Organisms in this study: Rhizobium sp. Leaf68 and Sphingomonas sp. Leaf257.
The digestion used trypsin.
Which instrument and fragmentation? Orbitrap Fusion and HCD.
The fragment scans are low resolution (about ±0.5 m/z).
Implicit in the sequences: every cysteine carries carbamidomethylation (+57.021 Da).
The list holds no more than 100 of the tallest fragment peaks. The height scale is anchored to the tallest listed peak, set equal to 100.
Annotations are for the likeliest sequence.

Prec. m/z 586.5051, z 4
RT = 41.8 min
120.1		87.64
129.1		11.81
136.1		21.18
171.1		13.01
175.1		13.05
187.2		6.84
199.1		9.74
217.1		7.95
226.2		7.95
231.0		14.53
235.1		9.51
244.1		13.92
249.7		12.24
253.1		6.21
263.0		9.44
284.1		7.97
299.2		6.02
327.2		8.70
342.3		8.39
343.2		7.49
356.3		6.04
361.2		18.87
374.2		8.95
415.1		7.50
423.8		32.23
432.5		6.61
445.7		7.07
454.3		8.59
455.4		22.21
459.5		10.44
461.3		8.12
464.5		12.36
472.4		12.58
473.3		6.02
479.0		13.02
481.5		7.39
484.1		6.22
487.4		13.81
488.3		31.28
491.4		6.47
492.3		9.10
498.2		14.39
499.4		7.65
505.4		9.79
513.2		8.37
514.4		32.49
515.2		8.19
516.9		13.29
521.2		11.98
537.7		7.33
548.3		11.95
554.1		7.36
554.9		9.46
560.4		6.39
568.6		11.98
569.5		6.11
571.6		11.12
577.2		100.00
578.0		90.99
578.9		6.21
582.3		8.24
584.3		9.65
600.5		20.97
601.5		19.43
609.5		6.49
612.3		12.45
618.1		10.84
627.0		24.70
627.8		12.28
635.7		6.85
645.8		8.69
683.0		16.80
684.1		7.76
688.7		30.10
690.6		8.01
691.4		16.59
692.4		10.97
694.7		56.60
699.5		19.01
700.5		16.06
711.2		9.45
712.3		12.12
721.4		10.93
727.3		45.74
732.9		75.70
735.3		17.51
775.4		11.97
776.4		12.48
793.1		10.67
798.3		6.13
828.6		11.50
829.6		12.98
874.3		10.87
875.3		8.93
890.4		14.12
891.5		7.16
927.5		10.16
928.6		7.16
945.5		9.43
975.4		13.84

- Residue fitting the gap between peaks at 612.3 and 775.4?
  The residue mass of tyrosine (Y) is 163.1, which matches the gap of 163.1.

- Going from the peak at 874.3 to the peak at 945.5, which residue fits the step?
  The observed gap, 71.2, agrees with the residue mass of alanine (A), 71.0.

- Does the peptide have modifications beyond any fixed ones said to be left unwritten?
  No, none.

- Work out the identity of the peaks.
  120.1,immonium F
136.1,immonium Y
175.1,y1
235.1,a2
263.0,b2
356.3,b5^2+
361.2,y2
445.7,y6^2+
498.2,y3
514.4,y7^2+
548.3,b4
582.3,precursor-H2O^4+
612.3,y4
635.7,y9^2+
694.7,y15^3+
711.2,b5
727.3,b11^2+
732.9,y16^3+
735.3,y11^2+
775.4,y5
874.3,b6
890.4,y6
891.5,y6 13C
945.5,b7

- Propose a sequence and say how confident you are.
    FDERYYAQQDHDYNHWR, probability 99%